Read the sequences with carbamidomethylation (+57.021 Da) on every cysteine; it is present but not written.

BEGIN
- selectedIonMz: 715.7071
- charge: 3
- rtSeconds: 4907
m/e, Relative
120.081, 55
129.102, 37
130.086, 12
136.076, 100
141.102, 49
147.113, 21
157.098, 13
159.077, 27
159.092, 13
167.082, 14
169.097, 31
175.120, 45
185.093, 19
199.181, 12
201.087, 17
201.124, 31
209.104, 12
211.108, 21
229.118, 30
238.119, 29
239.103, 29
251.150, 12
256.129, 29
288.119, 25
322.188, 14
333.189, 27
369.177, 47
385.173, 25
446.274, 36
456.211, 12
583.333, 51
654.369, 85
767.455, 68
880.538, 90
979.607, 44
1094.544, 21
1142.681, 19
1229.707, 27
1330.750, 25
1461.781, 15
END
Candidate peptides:
- APSAEVEMTSYVLLAHLSAR	confident
Modifications: none
Monoisotopic mass: 2144.0936 Da
Error: +2.7 ppm
Explained intensity: 81%
Backbone bonds with an ion: 15 of 19
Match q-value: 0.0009
Order not fixed by the main ion series: A1-P2, A4-E5, V6-E7, S18-A19
Explained peaks:
136.076  imm Y
141.102  a2
157.098  internal-PS-CO
159.077  internal-SA
167.082  internal-PS-H2O
169.097  b2
175.120  y1
185.093  internal-PS
201.087  internal-AE
201.124  internal-LS
209.104  internal-AH
211.108  internal-EV-H2O
229.118  internal-EV
238.119  b3-H2O
251.150  internal-HL
256.129  b3
288.119  internal-SAE
322.188  internal-LAH
333.189  y3
385.173  internal-PSAE
446.274  y4
456.211  b5
583.333  y5
654.369  y6
767.455  y7
880.538  y8
979.607  y9
1142.681  y10
1229.707  y11
1330.750  y12
1461.781  y13

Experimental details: Protease used: trypsin. Which instrument and fragmentation? Q Exactive and HCD.